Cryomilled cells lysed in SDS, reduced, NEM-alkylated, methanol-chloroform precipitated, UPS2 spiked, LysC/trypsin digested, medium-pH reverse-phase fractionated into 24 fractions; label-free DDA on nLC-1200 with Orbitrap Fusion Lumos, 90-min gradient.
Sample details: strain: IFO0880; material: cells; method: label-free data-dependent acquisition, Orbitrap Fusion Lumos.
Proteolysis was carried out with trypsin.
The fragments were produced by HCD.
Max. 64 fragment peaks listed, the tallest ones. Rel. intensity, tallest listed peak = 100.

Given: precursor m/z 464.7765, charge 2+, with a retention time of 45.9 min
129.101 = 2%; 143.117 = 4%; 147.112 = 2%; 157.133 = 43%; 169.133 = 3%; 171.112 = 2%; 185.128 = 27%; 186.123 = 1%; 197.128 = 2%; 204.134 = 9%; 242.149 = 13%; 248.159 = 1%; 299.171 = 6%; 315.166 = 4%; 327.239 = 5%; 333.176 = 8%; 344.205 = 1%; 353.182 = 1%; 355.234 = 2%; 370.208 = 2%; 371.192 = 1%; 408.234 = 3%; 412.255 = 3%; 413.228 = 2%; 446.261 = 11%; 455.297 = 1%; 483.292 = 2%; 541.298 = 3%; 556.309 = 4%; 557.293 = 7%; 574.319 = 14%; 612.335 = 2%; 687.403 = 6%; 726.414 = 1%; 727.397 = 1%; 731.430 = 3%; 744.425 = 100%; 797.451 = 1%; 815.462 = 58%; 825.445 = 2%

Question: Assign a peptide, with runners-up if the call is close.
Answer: LAGLQLEGK
Certainty: secure, 99%

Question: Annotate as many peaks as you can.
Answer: 129.10 = y1-H2O, 143.12 = internal GL-CO, 147.11 = y1, 157.13 = a2, 171.11 = internal GL, 185.13 = b2, 186.12 = y2-H2O, 204.13 = y2, 242.15 = b3, 299.17 = internal GLQ, 315.17 = y3-H2O, 327.24 = a4, 333.18 = y3, 344.21 = y6(2+), 353.18 = internal QLE-H2O, 355.23 = b4, 370.21 = internal AGLQ, 371.19 = internal QLE, 408.23 = y8(2+), 412.26 = internal GLQL, 446.26 = y4, 455.30 = a5, 483.29 = b5, 556.31 = y5-H2O, 557.29 = y5-NH3, 574.32 = y5, 687.40 = y6, 726.41 = y7-H2O, 727.40 = y7-NH3, 744.43 = y7, 797.45 = y8-H2O, 815.46 = y8

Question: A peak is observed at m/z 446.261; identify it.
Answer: m/z 446.261 is due to y4, that is, the last 4 residues (LEGK), charge 1+.